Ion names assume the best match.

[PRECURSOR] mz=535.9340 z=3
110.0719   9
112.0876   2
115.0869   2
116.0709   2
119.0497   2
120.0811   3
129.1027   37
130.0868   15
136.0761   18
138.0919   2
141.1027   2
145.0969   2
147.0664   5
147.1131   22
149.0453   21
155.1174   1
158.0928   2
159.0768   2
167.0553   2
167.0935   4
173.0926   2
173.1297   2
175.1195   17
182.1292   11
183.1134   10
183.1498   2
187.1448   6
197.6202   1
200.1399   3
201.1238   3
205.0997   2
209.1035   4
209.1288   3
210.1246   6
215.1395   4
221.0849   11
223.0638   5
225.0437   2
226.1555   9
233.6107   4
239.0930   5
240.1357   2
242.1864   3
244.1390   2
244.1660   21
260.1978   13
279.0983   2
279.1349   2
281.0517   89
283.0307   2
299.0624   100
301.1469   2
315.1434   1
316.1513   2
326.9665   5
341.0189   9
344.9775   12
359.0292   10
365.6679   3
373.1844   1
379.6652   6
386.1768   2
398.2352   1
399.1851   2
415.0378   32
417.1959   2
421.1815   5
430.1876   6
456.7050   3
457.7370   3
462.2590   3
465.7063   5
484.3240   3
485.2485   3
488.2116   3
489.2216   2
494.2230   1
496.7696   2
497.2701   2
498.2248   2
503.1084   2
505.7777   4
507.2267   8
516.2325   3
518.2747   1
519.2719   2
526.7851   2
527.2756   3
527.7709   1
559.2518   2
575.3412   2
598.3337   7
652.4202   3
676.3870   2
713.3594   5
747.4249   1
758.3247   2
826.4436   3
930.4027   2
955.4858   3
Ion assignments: 147.1131 -> y1 | 260.1978 -> y2 | 462.2590 -> y4 | 575.3412 -> y5 | 676.3870 -> y6 | 747.4249 -> y7 | 233.6107 -> b3++ | 315.1434 -> b4++ | 758.3247 -> b5 | 379.6652 -> b5++ | 430.1876 -> b6++ | 930.4027 -> b7 | 465.7063 -> b7++ | 516.2325 -> b8++ | 129.1027 -> y1-H2O | 130.0868 -> y1-NH3 | 242.1864 -> y2-H2O | 421.1815 -> b6-H2O++ | 456.7050 -> b7-H2O++ | 507.2267 -> b8-H2O++ | 167.0935 -> a1 | 110.0719 -> immonium H | 112.0876 -> immonium R-NH3 | 136.0761 -> immonium Y
Call: H(+57.02)RDYETATLSDIK
Chance of being right: 55%
Other possibilities: HRD(+57.02)YETATLSDIK (15%); none of these (30%)

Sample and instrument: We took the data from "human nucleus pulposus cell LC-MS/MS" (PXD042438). The sample material stems from Homo sapiens. Experimental condition: material: nucleus pulposus cells; extract: co-immunoprecipitate, SDS-PAGE in-gel digest. The digesting enzyme was trypsin. Instrument and fragmentation method: Q Exactive, HCD.